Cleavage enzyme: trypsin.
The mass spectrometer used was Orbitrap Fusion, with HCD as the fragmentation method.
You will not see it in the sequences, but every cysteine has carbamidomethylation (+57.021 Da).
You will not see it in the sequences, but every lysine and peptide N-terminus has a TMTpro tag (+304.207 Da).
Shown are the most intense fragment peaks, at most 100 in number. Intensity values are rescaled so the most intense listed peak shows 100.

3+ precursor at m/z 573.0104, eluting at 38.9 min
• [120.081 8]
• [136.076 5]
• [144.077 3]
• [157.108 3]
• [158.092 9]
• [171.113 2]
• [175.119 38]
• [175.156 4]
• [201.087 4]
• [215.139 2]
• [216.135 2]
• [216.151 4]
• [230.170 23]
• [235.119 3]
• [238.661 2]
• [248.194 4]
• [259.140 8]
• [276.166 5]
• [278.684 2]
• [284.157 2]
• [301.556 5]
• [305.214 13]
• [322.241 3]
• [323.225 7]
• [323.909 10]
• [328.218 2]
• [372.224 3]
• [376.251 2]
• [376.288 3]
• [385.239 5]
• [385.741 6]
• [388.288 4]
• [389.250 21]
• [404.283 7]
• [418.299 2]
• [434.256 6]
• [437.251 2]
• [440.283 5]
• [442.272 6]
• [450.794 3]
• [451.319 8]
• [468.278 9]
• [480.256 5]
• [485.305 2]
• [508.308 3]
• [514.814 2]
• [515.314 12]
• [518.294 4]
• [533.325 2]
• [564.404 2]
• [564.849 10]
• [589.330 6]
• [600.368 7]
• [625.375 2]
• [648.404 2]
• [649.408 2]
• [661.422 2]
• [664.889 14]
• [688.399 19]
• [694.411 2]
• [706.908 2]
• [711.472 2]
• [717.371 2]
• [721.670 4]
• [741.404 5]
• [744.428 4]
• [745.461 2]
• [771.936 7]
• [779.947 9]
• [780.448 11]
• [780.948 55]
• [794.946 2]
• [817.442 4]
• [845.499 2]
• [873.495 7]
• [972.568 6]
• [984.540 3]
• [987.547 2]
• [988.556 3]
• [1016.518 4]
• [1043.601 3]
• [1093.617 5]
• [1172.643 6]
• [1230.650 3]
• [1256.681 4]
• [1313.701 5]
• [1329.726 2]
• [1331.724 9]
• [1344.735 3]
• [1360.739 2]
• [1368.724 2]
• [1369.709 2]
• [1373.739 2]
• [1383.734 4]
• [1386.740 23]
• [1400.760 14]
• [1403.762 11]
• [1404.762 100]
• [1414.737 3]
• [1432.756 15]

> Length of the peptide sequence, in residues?
Residues: 9.

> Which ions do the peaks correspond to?
y1 +R 175.119, y2 +T 276.166, y3 +L 389.250, y4 +E 518.294, y5 +A 589.330, y6 +V 688.399, y7 +E 817.442, y8 2+ +K 625.375, b1 +Y 468.278, b2 2+ +K 450.794, b3 2+ +E 515.314, b4 2+ +V 564.849, b5 2+ +A 600.368, b6 2+ +E 664.889, y1-H2O 157.108, y1-NH3 158.092, y2-NH3 259.140, y3-NH3 372.224, a1 440.283, internal KEV 661.422, Imm-Y 136.076, whole tag 305.214

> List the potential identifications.
YKEVAELTR
Probability: 99%

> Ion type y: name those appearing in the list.
y1, y2, y3, y4, y5, y6, y7 and y8.